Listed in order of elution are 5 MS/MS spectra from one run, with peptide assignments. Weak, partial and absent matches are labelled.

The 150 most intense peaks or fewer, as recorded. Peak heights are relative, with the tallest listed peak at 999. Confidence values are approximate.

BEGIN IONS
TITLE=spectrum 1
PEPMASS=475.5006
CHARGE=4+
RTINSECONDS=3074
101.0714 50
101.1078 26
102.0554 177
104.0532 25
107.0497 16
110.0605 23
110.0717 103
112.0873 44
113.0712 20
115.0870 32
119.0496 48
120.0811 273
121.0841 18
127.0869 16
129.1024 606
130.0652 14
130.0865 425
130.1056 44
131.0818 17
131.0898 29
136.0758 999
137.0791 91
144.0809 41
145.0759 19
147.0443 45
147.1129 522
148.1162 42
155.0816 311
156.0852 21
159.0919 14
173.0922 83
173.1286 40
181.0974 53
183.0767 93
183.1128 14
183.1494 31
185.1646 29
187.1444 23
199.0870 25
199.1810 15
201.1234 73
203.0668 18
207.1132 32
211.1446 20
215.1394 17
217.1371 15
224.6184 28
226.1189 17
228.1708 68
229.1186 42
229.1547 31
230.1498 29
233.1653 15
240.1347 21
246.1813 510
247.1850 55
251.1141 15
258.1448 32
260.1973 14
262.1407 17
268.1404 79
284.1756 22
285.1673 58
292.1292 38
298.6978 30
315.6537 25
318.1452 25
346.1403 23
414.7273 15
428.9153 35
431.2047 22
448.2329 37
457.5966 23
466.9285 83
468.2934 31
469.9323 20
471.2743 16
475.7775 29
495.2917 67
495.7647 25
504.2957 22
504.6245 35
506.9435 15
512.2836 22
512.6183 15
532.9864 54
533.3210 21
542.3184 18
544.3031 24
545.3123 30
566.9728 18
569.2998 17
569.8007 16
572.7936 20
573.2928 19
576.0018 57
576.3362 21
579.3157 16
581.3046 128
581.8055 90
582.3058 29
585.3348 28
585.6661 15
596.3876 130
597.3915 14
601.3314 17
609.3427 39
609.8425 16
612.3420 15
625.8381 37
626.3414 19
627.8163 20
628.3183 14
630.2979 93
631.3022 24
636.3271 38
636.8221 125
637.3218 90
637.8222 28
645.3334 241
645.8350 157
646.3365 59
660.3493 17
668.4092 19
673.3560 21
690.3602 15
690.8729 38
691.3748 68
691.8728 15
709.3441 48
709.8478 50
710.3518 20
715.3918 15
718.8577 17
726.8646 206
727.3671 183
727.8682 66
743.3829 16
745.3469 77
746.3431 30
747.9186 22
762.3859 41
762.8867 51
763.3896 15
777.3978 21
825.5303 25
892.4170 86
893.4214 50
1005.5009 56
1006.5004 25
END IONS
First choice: EAYQRLFGRSLESDVK as its M+1 isotope
Posterior probability: 0.99
Order taken from the database: E1-Y3, Q4-R5, G8-R9, L11-D14
Peak labels: 101.0714 imm. Q | 101.1078 imm. K | 102.0554 a1 | 112.0873 imm. R-NH3 | 120.0811 imm. F | 121.0841 imm. F isotope | 129.1024 y1-H2O | 130.0865 y1-NH3 | 130.1056 y1-H2O isotope | 131.0898 y1-NH3 isotope | 136.0758 imm. Y | 137.0791 imm. Y isotope | 147.1129 y1 | 148.1162 y1 isotope | 173.0922 a2 | 173.1286 int. SL-CO | 183.0767 b2-H2O | 183.1128 int. SL-H2O | 201.1234 int. SL | 203.0668 int. SD | 228.1708 y2-H2O | 229.1547 y2-NH3 | 246.1813 y2 | 247.1850 y2 isotope | 285.1673 int. QR | 292.1292 int. YQ | 315.6537 b5-H2O++ | 346.1403 b3-H2O | 448.2329 int. YQR | 495.7647 y9++ | 512.2836 y13+++ | 512.6183 y13+++ isotope | 569.2998 y10++ | 569.8007 y10++ isotope | 625.8381 y11++ | 626.3414 y11++ isotope | 630.2979 b5-H2O | 631.3022 b5-H2O isotope | 690.3602 y6 | 743.3829 b6-H2O | 777.3978 y7

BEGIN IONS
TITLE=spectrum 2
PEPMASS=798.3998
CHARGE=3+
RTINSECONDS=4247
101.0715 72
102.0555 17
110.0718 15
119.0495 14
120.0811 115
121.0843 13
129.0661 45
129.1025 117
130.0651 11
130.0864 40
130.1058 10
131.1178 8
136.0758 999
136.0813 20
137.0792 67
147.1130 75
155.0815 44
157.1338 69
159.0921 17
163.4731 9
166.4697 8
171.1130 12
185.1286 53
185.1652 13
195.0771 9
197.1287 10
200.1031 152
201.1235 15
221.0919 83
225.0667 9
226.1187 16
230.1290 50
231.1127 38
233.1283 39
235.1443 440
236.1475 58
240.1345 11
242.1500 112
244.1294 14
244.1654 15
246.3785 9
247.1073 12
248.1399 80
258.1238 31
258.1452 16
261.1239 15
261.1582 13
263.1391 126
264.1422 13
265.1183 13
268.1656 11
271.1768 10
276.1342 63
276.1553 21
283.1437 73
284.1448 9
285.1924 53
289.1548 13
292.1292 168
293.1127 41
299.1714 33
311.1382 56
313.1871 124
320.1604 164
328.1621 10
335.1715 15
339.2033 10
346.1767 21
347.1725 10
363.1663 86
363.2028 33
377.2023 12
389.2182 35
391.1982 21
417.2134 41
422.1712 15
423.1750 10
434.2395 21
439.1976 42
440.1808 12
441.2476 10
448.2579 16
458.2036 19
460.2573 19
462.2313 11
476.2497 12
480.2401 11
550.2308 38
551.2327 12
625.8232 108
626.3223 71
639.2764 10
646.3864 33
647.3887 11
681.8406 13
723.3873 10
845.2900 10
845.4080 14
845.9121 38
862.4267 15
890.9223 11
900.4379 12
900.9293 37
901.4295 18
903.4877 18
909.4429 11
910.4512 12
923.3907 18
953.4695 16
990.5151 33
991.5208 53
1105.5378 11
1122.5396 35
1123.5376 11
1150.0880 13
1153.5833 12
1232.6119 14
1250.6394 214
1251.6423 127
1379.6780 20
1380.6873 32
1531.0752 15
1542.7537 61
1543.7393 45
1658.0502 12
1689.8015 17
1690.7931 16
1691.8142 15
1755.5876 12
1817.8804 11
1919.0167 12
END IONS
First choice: VYGAAIQFYEPYSQERLTEK as its M+1 isotope
Posterior probability: 0.99
Order taken from the database: V1-Y2, Q14-E15, R16-L17
Peak labels: 101.0715 imm. Q | 102.0555 imm. E | 120.0811 imm. F | 121.0843 imm. F isotope | 129.0661 int. GA | 129.1025 y1-H2O | 130.0864 y1-NH3 | 130.1058 y1-H2O isotope | 136.0758 imm. Y | 137.0792 imm. Y isotope | 147.1130 y1 | 157.1338 int. AI-CO | 185.1286 int. AI | 200.1031 int. GAA | 221.0919 int. YG | 233.1283 int. PY-CO | 235.1443 a2 | 236.1475 a2 isotope | 242.1500 int. IQ | 248.1399 int. QF-CO | 258.1452 y2-H2O | 261.1239 int. PY | 263.1391 b2 | 264.1422 b2 isotope | 265.1183 int. YE-CO | 276.1342 int. QF | 276.1553 y2 | 283.1437 int. FY-CO | 284.1448 int. FY-CO isotope | 292.1292 int. YGA | 293.1127 int. YE | 311.1382 int. FY | 313.1871 int. AIQ | 320.1604 b3 | 363.1663 int. YGAA | 363.2028 a4 | 377.2023 y3 | 389.2182 int. IQF | 391.1982 b4 | 422.1712 int. FYE-H2O | 434.2395 a5 | 439.1976 int. QFY | 440.1808 int. FYE | 460.2573 int. AIQF | 462.2313 b5 | 625.8232 y10++ | 626.3223 y10++ isotope | 646.3864 y5 | 647.3887 y5 isotope | 845.4080 y13++ | 845.9121 y13++ isotope | 900.4379 y14-H2O++ | 900.9293 y14-NH3++ | 901.4295 y14-NH3++ isotope | 903.4877 y7 | 909.4429 y14++ | 990.5151 y8 | 991.5208 y8 isotope | 1153.5833 y9 | 1250.6394 y10 | 1251.6423 y10 isotope | 1379.6780 y11 | 1380.6873 y11 isotope | 1542.7537 y12 | 1689.8015 y13 | 1690.7931 y13 isotope | 1817.8804 y14

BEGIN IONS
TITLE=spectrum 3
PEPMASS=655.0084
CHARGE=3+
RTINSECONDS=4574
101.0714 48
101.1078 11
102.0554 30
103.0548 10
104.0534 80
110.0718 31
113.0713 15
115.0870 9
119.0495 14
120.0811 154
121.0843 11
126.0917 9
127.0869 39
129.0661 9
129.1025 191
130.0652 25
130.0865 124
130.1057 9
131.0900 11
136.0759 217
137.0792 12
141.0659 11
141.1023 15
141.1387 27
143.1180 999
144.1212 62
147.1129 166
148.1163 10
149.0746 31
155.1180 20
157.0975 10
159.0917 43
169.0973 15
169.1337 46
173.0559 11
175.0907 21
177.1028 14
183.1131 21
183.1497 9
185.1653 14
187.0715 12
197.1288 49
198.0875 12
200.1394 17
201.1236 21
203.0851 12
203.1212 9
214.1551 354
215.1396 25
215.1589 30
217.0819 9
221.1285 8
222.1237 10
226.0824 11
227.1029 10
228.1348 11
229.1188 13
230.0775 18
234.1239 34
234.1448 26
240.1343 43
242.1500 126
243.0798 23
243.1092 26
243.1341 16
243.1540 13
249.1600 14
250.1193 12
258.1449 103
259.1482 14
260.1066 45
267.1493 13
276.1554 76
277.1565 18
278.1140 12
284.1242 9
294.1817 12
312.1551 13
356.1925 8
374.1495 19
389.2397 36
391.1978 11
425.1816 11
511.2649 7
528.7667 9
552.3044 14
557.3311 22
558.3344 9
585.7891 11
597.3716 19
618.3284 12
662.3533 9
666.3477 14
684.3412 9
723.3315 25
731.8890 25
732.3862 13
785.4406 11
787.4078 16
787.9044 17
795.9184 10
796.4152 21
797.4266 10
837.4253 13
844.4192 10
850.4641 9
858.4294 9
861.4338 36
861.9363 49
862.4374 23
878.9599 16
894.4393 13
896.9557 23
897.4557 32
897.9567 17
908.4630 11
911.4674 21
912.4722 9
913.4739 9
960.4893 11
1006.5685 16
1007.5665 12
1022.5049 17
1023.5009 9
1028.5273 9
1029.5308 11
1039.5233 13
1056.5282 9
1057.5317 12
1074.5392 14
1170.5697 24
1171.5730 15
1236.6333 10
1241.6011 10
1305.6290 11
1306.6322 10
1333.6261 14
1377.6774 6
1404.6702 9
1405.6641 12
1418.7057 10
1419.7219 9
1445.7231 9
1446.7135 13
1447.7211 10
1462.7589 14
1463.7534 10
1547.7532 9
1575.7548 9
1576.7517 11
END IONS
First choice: (cam)-LAMQNLNDRLANYLEK
Posterior probability: 0.85
Precursor mass error: +2.1 ppm | Order taken from the database: N5-L6, N7-D8, L10-A11
Peak labels: 101.0714 imm. Q | 101.1078 imm. K | 102.0554 imm. E | 104.0534 imm. M | 129.1025 y1-H2O | 130.0865 y1-NH3 | 130.1057 y1-H2O isotope | 131.0900 y1-NH3 isotope | 136.0759 imm. Y | 137.0792 imm. Y isotope | 143.1180 a1 | 144.1212 a1 isotope | 147.1129 y1 | 148.1163 y1 isotope | 175.0907 int. AM-CO | 200.1394 int. NL-CO | 203.0851 int. AM | 214.1551 a2 | 215.1396 int. LE-CO | 215.1589 a2 isotope | 228.1348 int. NL | 230.0775 int. ND | 242.1500 b2 | 243.1092 int. QN | 243.1341 int. LE | 249.1600 int. YL-CO | 250.1193 int. NY-CO | 258.1449 y2-H2O | 259.1482 y2-H2O isotope | 260.1066 int. MQ | 276.1554 y2 | 277.1565 int. YL | 278.1140 int. NY | 356.1925 int. QNL | 374.1495 int. MQN | 389.2397 y3 | 391.1978 int. NYL | 552.3044 y4 | 618.3284 y10++ | 666.3477 y5 | 731.8890 y12++ | 732.3862 y12++ isotope | 787.4078 y13-NH3++ | 787.9044 y13-NH3++ isotope | 795.9184 y13++ | 850.4641 y7 | 861.4338 y14++ | 861.9363 y14++ isotope | 862.4374 y14++ 2nd isotope | 896.9557 y15++ | 897.4557 y15++ isotope | 897.9567 y15++ 2nd isotope | 1006.5685 y8 | 1007.5665 y8 isotope | 1445.7231 y12-NH3 | 1462.7589 y12 | 1463.7534 y12 isotope

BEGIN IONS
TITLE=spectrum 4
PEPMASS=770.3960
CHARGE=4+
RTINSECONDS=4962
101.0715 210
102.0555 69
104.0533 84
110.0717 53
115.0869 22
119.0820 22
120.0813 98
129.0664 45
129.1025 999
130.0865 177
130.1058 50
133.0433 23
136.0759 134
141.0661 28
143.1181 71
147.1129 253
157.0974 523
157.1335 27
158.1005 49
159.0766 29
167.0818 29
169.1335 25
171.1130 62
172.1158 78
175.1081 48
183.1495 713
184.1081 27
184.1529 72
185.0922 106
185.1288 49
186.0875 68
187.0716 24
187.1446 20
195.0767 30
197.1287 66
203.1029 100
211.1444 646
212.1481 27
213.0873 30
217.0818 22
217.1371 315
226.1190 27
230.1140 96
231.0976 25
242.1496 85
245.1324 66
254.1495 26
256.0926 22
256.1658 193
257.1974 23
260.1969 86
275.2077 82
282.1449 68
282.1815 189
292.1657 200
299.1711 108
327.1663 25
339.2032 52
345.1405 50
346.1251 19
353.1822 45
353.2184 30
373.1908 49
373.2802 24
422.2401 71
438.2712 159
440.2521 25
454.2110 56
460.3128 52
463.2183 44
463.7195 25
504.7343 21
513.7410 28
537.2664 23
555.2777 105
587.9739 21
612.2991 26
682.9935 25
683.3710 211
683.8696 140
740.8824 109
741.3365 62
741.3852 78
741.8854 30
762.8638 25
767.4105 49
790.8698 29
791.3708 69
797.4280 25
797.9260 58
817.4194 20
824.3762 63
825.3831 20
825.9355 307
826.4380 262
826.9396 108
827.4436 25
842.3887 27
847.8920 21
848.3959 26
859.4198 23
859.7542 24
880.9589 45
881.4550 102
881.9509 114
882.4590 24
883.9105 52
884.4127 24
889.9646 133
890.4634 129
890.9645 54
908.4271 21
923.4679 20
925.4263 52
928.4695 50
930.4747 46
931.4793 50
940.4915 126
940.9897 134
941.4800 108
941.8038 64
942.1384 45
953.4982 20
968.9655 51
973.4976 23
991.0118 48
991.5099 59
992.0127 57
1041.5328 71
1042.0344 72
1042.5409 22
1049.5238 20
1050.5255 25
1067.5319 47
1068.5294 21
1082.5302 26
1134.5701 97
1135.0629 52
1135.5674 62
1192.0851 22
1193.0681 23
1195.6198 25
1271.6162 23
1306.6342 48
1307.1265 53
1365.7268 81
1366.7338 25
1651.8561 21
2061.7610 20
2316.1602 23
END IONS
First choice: GVVPLAGTDGETTTQGLDGLLERC(cam)AQYKK as its M+1 isotope
Posterior probability: 0.99
Order taken from the database: G1-V2, A6-T8, G10-E11, G19-L20, L21-E22, R23-Q26
Peak labels: 101.0715 imm. Q | 102.0555 imm. E | 129.0664 int. AG | 129.1025 a2 | 130.0865 y1-NH3 | 130.1058 a2 isotope | 133.0433 imm. C(cam) | 136.0759 imm. Y | 141.0661 int. GT-H2O | 143.1181 int. GL-CO | 147.1129 y1 | 157.0974 b2 | 157.1335 int. LA-CO | 158.1005 b2 isotope | 159.0766 int. GT | 169.1335 int. VP-CO | 171.1130 int. GL | 175.1081 int. TT-CO | 183.1495 int. PL-CO | 184.1529 int. PL-CO isotope | 185.0922 int. TT-H2O | 185.1288 int. LA | 186.0875 int. QG | 187.0716 int. GE | 197.1287 int. VP | 203.1029 int. TT | 211.1444 int. PL | 212.1481 int. PL isotope | 213.0873 int. ET-H2O | 217.0818 int. TD | 230.1140 int. TQ | 231.0976 int. ET | 242.1496 int. LAG | 256.1658 b3 | 257.1974 y2-H2O | 275.2077 y2 | 282.1815 int. PLA | 292.1657 int. YK | 299.1711 int. QGL | 339.2032 int. PLAG | 345.1405 int. AGTD | 353.2184 b4 | 438.2712 y3 | 440.2521 int. PLAGT | 555.2777 int. PLAGTD | 683.3710 y11++ | 683.8696 y11++ isotope | 740.8824 y12++ | 741.3852 y12++ isotope | 741.8854 y12++ 2nd isotope | 797.4280 y13++ | 797.9260 y13++ isotope | 817.4194 y14-NH3++ | 825.9355 y14++ | 826.4380 y14++ isotope | 826.9396 y14++ 2nd isotope | 827.4436 y14++ 3rd isotope | 880.9589 y15-H2O++ | 881.4550 y15-NH3++ | 881.9509 y15-NH3++ isotope | 882.4590 y15-NH3++ 2nd isotope | 889.9646 y15++ | 890.4634 y15++ isotope | 890.9645 y15++ 2nd isotope | 931.4793 y16-H2O++ | 940.4915 y16++ | 940.9897 y16++ isotope | 941.4800 y26+++ | 953.4982 y7 | 991.0118 y17++ | 991.5099 y17++ isotope | 992.0127 y17++ 2nd isotope | 1041.5328 y18++ | 1042.0344 y18++ isotope | 1042.5409 y18++ 2nd isotope | 1134.5701 y20++ | 1135.0629 y20++ isotope | 1135.5674 y20++ 2nd isotope | 1192.0851 y21++ | 1195.6198 y9 | 1306.6342 y24++ | 1307.1265 y24++ isotope | 1365.7268 y11 | 1366.7338 y11 isotope

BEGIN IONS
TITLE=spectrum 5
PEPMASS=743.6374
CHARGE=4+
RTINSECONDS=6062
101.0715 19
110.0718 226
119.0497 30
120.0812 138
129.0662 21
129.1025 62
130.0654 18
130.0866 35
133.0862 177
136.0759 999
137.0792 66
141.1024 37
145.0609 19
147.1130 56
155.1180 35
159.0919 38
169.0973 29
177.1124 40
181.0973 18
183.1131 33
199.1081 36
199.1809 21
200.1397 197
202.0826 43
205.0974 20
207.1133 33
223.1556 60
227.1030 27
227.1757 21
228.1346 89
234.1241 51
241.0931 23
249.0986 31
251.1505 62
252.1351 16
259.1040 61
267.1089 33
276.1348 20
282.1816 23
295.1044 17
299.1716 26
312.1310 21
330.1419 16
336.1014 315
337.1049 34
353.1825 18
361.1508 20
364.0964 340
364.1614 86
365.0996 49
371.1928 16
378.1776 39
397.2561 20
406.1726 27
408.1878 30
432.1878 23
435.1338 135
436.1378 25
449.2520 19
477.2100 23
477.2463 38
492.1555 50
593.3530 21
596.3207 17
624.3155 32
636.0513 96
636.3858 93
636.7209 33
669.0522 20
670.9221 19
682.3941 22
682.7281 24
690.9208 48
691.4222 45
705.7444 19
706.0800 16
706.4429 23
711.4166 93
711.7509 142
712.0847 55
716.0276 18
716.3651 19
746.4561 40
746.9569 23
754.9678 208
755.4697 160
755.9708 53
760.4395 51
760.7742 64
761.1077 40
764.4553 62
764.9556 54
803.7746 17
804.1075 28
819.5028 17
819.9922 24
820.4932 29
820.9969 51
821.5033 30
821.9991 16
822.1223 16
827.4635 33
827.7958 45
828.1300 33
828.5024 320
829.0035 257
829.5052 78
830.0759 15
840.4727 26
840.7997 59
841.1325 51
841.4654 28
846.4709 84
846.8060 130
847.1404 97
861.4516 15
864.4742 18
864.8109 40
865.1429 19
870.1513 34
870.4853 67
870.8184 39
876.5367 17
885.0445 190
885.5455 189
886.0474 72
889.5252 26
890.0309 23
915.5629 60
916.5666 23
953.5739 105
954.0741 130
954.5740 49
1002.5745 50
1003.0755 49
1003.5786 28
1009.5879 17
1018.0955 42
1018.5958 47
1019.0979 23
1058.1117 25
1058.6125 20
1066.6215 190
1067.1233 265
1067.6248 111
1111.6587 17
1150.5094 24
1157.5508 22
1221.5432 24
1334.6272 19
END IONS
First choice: C(pyrocam)GYAGSNFPEHIFPALVGRPIIRSTTK
Posterior probability: 0.70
Peak labels: 101.0715 int. AG-CO | 110.0718 imm. H | 120.0812 imm. F | 129.0662 int. AG | 129.1025 y1-H2O | 130.0866 y1-NH3 | 136.0759 imm. Y | 137.0792 imm. Y isotope | 141.1024 int. PA-CO | 145.0609 int. GS | 147.1130 y1 | 169.0973 int. PA | 199.1081 int. PE-CO | 199.1809 int. II-CO | 202.0826 int. SN | 223.1556 int. HI-CO | 227.1030 int. PE | 227.1757 int. II | 241.0931 int. GSN-H2O | 249.0986 int. EH-H2O | 251.1505 int. HI | 259.1040 int. GSN | 267.1089 int. EH | 282.1816 int. PAL | 330.1419 int. AGSN | 336.1014 a3 | 337.1049 a3 isotope | 364.0964 b3 | 364.1614 int. PEH | 365.0996 b3 isotope | 406.1726 int. GSNF | 435.1338 b4 | 436.1378 b4 isotope | 477.2463 int. PEHI | 492.1555 b5 | 624.3155 int. PEHIF | 636.0513 y17+++ | 636.3858 y17+++ isotope | 636.7209 y17+++ 2nd isotope | 670.9221 y12++ | 706.4429 y13++ | 711.4166 y19+++ | 711.7509 y19+++ isotope | 712.0847 y19+++ 2nd isotope | 746.4561 y14-NH3++ | 746.9569 y14-NH3++ isotope | 754.9678 y14++ | 755.4697 y14++ isotope | 755.9708 y14++ 2nd isotope | 760.4395 y20+++ | 760.7742 y20+++ isotope | 761.1077 y20+++ 2nd isotope | 819.5028 y15-H2O++ | 819.9922 y15-NH3++ | 820.4932 y15-NH3++ isotope | 820.9969 y15-NH3++ 2nd isotope | 821.5033 y15-NH3++ 3rd isotope | 827.4635 y22+++ | 827.7958 y22+++ isotope | 828.1300 y22+++ 2nd isotope | 828.5024 y15++ | 829.0035 y15++ isotope | 829.5052 y15++ 2nd isotope | 846.4709 y23+++ | 846.8060 y23+++ isotope | 847.1404 y23+++ 2nd isotope | 870.1513 y24+++ | 870.4853 y24+++ isotope | 870.8184 y24+++ 2nd isotope | 876.5367 y16-NH3++ | 885.0445 y16++ | 885.5455 y16++ isotope | 886.0474 y16++ 2nd isotope | 915.5629 y8 | 916.5666 y8 isotope | 953.5739 y17++ | 954.0741 y17++ isotope | 954.5740 y17++ 2nd isotope | 1009.5879 y18-NH3++ | 1018.0955 y18++ | 1018.5958 y18++ isotope | 1019.0979 y18++ 2nd isotope | 1058.1117 y19-NH3++ | 1058.6125 y19-NH3++ isotope | 1066.6215 y19++ | 1067.1233 y19++ isotope | 1067.6248 y19++ 2nd isotope | 1111.6587 y10-NH3

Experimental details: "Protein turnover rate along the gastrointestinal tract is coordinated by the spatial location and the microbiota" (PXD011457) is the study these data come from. In terms of species, the sample is from Mus musculus. Sample conditions: fraction: SAX fraction pH 3. Proteins were proteolysed with trypsin. Ion dissociation was performed by HCD.